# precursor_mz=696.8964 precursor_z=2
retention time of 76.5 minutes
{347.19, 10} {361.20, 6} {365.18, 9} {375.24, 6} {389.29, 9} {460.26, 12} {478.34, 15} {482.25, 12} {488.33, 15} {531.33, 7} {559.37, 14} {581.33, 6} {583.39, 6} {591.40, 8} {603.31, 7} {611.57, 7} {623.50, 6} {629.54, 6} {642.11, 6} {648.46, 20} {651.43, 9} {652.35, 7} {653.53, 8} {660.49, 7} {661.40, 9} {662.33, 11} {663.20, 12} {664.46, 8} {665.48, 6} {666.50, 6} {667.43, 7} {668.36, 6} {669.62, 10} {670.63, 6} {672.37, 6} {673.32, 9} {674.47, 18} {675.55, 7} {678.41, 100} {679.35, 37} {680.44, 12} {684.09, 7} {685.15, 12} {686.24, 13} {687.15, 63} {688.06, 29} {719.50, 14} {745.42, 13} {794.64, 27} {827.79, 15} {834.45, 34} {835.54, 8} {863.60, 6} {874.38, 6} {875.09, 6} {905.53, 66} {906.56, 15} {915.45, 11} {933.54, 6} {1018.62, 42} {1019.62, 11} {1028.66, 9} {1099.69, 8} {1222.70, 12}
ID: VAGFLADAGILAFK
Confidence: 99%
Calculated monoisotopic mass: 1391.7813 Da | Intensity explained: 42% | Cleavages seen: 11 of 13 | Protein match: Thermosome subunit 3 (cct3, Q9HHA2) | Taxon: Haloferax volcanii | Measured neutral mass: 1391.778 Da | Residues whose order the peaks leave open: V1-A2, F13-K14
Marked peaks: 365.18 is y3, 478.34 is y4, 591.40 is y5, 648.46 is y6, 719.50 is y7, 834.45 is y8, 905.53 is y9, 1018.62 is y10, 583.39 is y11(2+), 1222.70 is y12, 375.24 is b4, 488.33 is b5, 559.37 is b6, 674.47 is b7, 745.42 is b8, 915.45 is b10, 1028.66 is b11, 1099.69 is b12, 531.33 is a6, 347.19 is a4 or y3-H2O, 460.26 is a5 or y4-H2O, 675.55 is b7 M+1, 835.54 is y8 M+1, 906.56 is y9 M+1, 1019.62 is y10 M+1

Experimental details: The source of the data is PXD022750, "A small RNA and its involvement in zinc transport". Material from Haloferax volcanii was analysed. Sample conditions: strain: H66; genotype: wild type; material: cells; extract: cytosolic fraction; medium: Hv-Ca medium with uracil; time: exponential phase (OD650 0.6-0.74). Protease for the digest: trypsin. Fragmentation was carried out by CID, with LTQ Orbitrap Velos as the instrument. Fragments were measured at unit resolution, so match them within 0.5 m/z.